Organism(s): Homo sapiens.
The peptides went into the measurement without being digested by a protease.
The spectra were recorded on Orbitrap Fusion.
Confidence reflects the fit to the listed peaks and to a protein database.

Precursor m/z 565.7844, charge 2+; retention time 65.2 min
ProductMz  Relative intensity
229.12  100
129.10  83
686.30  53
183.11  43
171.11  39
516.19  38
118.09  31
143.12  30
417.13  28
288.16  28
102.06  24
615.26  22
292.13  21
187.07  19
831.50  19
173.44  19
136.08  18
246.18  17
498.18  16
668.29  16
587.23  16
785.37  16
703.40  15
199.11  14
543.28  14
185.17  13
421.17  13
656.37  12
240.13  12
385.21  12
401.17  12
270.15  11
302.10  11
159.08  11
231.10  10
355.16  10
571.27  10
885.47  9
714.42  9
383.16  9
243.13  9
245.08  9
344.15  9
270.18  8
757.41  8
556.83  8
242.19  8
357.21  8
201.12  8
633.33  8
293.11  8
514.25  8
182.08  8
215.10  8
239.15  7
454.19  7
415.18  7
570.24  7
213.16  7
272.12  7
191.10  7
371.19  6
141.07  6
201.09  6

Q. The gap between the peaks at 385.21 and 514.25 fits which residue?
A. The gap equals 129.04 and corresponds to glutamate (E), which has a residue mass of 129.04.

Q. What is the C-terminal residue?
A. Valine, i.e. V.

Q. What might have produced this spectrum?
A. AVVDEGDVVEV - 0.99

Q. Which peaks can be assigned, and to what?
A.
118.09 → y1
171.11 → b2
270.18 → b3
385.21 → b4
514.25 → b5
571.27 → b6
686.30 → b7
785.37 → b8
229.12 → y2-H2O
668.29 → b7-H2O
143.12 → a2
242.19 → a3
357.21 → a4
272.12 → internal-GDV
302.10 → internal-DEG
344.15 → internal-VDE
371.19 → internal-GDVV
401.17 → internal-VDEG
417.13 → internal-DEGD
102.06 → imm E
Looks chimeric with: GELKDLTQKV (2+, m/z 565.83): b2 187.07, y2 246.18, b5 543.28, b6 656.37, y6 703.40, b7 757.41, y7 831.50, b8 885.47